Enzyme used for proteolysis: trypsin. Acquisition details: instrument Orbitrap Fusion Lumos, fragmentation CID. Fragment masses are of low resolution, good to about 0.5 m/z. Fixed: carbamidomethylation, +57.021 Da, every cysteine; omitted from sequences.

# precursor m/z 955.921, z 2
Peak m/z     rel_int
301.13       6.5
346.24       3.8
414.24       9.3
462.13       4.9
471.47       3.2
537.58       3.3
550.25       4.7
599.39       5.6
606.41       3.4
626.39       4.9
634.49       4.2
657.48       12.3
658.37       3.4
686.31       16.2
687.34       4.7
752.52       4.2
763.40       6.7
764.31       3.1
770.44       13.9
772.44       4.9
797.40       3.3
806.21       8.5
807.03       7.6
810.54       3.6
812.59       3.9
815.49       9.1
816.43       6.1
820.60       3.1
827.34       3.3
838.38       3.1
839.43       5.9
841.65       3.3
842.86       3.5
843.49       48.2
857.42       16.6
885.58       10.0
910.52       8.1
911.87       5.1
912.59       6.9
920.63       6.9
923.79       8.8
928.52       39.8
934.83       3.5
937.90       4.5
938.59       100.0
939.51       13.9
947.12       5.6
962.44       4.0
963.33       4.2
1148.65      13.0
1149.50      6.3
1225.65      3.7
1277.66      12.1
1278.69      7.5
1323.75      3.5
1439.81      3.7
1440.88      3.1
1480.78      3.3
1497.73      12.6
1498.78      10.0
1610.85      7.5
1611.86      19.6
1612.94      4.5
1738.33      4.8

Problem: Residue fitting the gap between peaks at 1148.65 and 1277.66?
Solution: The match is glutamate (E): gap 129.01, residue mass 129.04.

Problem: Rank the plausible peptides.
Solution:
* YHLGYEGEFESHTGER | 0.99

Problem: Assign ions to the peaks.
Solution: 599.39 [y5], 686.31 [y6], 815.49 [y7], 962.44 [y8], 1148.65 [y10], 1277.66 [y11], 1497.73 [y13], 1610.85 [y14], 806.21 [y14++], 301.13 [b2], 414.24 [b3], 471.47 [b4], 634.49 [b5], 763.40 [b6], 820.60 [b7], 1225.65 [b10], 1480.78 [y13-NH3], 606.41 [a5], 947.12 [precursor-H2O++], 687.34 [y6 isotope], 764.31 [b6 isotope], 816.43 [y7 isotope], 1149.50 [y10 isotope], 1278.69 [y11 isotope], 1498.78 [y13 isotope]